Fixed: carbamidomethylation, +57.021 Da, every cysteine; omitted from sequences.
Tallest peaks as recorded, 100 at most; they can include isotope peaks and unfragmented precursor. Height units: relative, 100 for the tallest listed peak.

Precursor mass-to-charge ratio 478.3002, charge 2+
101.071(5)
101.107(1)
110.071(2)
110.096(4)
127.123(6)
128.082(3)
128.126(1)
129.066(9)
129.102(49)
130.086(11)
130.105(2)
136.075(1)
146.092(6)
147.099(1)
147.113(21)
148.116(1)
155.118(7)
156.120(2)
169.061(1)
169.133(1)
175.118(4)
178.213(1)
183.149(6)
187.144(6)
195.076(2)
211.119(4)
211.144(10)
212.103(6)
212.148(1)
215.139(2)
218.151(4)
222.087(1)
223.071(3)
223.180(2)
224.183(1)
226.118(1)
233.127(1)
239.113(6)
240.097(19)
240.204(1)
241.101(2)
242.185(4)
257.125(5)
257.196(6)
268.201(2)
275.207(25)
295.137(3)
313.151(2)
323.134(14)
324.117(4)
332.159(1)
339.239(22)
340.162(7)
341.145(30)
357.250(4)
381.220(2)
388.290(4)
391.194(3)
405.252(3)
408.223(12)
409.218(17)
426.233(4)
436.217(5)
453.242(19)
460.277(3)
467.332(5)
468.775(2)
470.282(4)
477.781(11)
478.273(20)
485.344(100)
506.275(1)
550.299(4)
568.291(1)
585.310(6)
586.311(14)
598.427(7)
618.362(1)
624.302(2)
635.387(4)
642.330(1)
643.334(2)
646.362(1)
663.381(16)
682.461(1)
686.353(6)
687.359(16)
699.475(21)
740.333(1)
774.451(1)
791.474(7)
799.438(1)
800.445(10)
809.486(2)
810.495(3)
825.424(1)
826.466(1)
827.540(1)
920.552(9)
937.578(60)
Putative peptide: QQTIPLKK
Estimated confidence: 0.99
PTMs: none; Precursor error: -0.4 ppm; Matched intensity: 56%; Neutral mass: 954.586 Da; Residues whose order the peaks leave open: none
Explained peaks:
| m/z | ion |
|---|---|
| 147.11 | y1 |
| 275.21 | y2 |
| 388.29 | y3 |
| 485.34 | y4 |
| 598.43 | y5 |
| 699.48 | y6 |
| 827.54 | y7 |
| 257.13 | b2 |
| 809.49 | b7 |
| 129.10 | y1-H2O |
| 130.09 | y1-NH3 |
| 257.20 | y2-H2O |
| 467.33 | y4-H2O |
| 239.11 | b2-H2O |
| 240.10 | b2-NH3 |
| 340.16 | b3-H2O |
| 341.15 | b3-NH3 |
| 453.24 | b4-H2O |
| 550.30 | b5-H2O |
| 663.38 | b6-H2O |
| 791.47 | b7-H2O |
| 101.07 | a1 |
| 183.15 | int IP-CO |
| 187.14 | int TI-CO |
| 211.14 | int IP |
| 215.14 | int TI |
| 242.19 | int LK |
| 339.24 | int PLK |
| 101.11 | imm(K) |
| 130.11 | y1-H2O isotope |
| 148.12 | y1 isotope |
| 212.15 | int IP isotope |
| 241.10 | b2-NH3 isotope |

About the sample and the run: Digestion protease: trypsin. Instrument = Orbitrap Fusion Lumos.